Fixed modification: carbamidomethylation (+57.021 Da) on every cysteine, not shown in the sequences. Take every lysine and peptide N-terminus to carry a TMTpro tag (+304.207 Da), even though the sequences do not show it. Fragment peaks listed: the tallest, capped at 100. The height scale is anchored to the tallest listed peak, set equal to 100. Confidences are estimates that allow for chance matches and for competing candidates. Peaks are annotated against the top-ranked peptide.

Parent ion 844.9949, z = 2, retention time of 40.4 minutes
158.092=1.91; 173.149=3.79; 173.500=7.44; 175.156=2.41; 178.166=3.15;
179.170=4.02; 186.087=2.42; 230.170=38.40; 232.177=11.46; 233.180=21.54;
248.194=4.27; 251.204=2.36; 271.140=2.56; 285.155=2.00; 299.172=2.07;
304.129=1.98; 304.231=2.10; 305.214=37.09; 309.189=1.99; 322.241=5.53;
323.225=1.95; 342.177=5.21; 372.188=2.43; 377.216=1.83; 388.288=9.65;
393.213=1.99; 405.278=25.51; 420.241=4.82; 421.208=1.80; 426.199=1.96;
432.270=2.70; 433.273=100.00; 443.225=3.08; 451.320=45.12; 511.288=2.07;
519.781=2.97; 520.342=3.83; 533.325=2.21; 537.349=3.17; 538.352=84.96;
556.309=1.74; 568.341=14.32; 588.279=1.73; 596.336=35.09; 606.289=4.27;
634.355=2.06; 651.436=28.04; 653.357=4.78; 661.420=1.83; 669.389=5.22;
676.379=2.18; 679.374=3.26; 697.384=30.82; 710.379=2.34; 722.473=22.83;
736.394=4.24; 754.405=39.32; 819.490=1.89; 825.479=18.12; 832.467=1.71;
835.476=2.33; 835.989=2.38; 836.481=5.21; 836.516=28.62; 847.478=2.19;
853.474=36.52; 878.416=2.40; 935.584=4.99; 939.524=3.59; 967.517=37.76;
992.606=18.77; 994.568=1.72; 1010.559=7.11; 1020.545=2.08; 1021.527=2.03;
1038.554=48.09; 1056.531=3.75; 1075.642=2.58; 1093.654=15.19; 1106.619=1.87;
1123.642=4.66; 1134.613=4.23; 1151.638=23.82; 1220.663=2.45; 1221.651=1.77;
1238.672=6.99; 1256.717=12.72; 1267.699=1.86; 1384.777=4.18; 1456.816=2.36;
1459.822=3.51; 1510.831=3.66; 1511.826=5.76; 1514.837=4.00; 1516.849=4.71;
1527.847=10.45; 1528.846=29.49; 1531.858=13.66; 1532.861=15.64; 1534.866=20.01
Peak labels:
y1 +K: 451.32
y2 +S: 538.35
y3 +I: 651.44
y4 +A: 722.47
y5 +N: 836.52
y6 +V: 935.58
y7 +G: 992.61
y8 +T: 1093.65
y9 +Y: 1256.72
b1 +Q: 433.27
b2 +Y: 596.34
b3 +T: 697.38
b4 +G: 754.41
b5 +V: 853.47
b6 +N: 967.52
b7 +A: 1038.55
b8 +I: 1151.64
b9 +S: 1238.67
y2-H2O: 520.34
y5-NH3: 819.49
y8-H2O: 1075.64
b3-H2O: 679.37
b4-H2O: 736.39
b7-H2O: 1020.55
b7-NH3: 1021.53
b8-NH3: 1134.61
b9-H2O: 1220.66
b9-NH3: 1221.65
a1: 405.28
a2: 568.34
a3: 669.39
a5: 825.48
a6: 939.52
a7: 1010.56
a8: 1123.64
precursor-H2O++: 835.99
precursor-NH3++: 836.48
int NA-CO: 158.09
int NA: 186.09
int GVN: 271.14
int VNA: 285.16
int NAI: 299.17
int GVNA: 342.18
int TGVN: 372.19
int YTGV: 421.21
intact tag: 305.21
Candidate: QYTGVNAISK [99%]
Modified residues: only the fixed ones | Molecular formula: C63[13C]14H127N15[15N]4O22 | Share of listed intensity explained: 72% | Protein match: Actin-related protein 3 (Actr3, Q4V7C7) | Protein positions: 255-264 | Protein's organism: Rattus norvegicus | Neutral mass: 1687.975 Da | Residues the ladder does not order: none

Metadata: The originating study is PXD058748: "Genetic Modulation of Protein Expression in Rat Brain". The analysed material came from Rattus norvegicus. Sample details: material: whole brain. The sample was digested using trypsin. Fragmentation was carried out by HCD, with Orbitrap Fusion as the instrument.